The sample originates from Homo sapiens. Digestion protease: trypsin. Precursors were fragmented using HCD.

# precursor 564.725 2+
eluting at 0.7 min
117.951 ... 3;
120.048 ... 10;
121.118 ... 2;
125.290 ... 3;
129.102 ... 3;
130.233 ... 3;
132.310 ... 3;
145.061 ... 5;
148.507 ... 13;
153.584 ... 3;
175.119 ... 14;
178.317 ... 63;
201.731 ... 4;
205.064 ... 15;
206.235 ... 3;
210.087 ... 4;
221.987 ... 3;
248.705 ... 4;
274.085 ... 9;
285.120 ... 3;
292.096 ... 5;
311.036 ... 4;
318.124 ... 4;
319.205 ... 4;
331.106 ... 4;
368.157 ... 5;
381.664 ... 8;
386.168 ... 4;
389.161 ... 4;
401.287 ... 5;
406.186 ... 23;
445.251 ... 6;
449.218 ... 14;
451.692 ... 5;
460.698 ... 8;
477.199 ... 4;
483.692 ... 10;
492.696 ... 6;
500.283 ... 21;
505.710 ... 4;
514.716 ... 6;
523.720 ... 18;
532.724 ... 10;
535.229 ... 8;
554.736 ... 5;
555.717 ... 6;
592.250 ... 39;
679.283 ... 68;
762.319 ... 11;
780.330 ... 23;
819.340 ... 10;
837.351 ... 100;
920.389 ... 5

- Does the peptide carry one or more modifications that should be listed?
  Yes, modified as follows: oxidation on M3 and carbamidomethylation on C10.

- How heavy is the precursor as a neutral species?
  The neutral mass is 1127.435 Da, from (m/z − 1.00728) × 2.

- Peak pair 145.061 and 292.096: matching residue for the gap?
  It works out to 147.035, which fits methionine (M) with oxidation (residue mass 147.035).

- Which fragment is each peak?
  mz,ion
175.12,y1+
406.19,y3+
535.23,y4+
592.25,y5+
679.28,y6+
780.33,y7+
837.35,y8+
492.70,y9++
145.06,b2+
292.10,b3+
318.12,y2-NH3+
389.16,y3-NH3+
762.32,y7-H2O+
381.66,y7-H2O++
819.34,y8-H2O+
920.39,y9-CH4SO+
460.70,y9-CH4SO++
483.69,y9-H2O++
274.09,b3-H2O+
285.12,b4-CH4SO+
331.11,b4-H2O+
386.17,b5-CH4SO+
532.72,parent-CH4SO++
555.72,parent-H2O++
205.06,int M(ox)G

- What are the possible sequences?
  1) GSM(ox)GTSGEAC(cam)R	0.99

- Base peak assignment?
  The peak at m/z 837.351 is the ion y8+, which here means the last 8 residues (GTSGEACR), charge 1+.

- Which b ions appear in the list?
  b2 and b3.

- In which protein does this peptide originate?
  Basement membrane-specific heparan sulfate proteoglycan core protein (HSPG2, P98160), residues 883 to 893.

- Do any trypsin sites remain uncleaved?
  There are none.